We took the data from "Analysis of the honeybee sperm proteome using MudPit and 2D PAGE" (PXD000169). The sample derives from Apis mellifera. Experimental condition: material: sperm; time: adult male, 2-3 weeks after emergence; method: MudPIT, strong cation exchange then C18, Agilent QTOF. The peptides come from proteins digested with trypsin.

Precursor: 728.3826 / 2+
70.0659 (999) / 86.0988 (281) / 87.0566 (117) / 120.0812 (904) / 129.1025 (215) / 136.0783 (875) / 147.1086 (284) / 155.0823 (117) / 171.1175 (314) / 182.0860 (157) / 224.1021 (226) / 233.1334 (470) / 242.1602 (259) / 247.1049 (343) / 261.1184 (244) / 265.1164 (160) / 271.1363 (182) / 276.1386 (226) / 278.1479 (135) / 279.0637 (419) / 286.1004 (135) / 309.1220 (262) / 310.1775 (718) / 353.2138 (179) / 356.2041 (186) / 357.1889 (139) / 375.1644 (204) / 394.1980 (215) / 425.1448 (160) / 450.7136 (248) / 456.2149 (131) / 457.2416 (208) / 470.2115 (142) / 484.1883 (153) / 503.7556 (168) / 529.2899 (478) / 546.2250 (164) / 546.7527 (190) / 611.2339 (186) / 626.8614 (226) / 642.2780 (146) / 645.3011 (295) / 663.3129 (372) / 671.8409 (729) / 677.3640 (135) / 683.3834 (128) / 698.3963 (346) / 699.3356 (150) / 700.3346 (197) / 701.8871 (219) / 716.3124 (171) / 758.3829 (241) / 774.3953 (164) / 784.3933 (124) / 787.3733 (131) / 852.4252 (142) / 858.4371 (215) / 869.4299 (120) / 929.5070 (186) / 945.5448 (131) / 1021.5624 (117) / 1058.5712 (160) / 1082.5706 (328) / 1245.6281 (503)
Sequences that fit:
1) IPYNGNVAAVFYK, 99%
Mass error: -3.5 ppm; Backbone bonds with an ion: 7 of 12; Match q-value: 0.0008; From protein: Multiple inositol polyphosphate phosphatase 1 (100578307, A0A7M7G9X0); Precursor neutral mass: 1454.751 Da; Order taken from the database: N4-V7, A8-V10
Assigned peaks: y1 = 147.1086; y2 = 310.1775; y3 = 457.2416; y6 = 698.3963; y10 = 1082.5706; y11 = 1245.6281; y12^2 = 671.8409; b7 = 758.3829; y1-H2O = 129.1025; y12-NH3^2 = 663.3129; b3-H2O = 356.2041; b6-NH3 = 642.2780; internal-PY = 261.1184; internal-GNV = 271.1363; internal-PYN = 375.1644; internal-PYNGN = 546.2250; internal-PYNGNV = 645.3011; imm. P = 70.0659; imm. L/I = 86.0988; imm. N = 87.0566; imm. F = 120.0812; imm. Y = 136.0783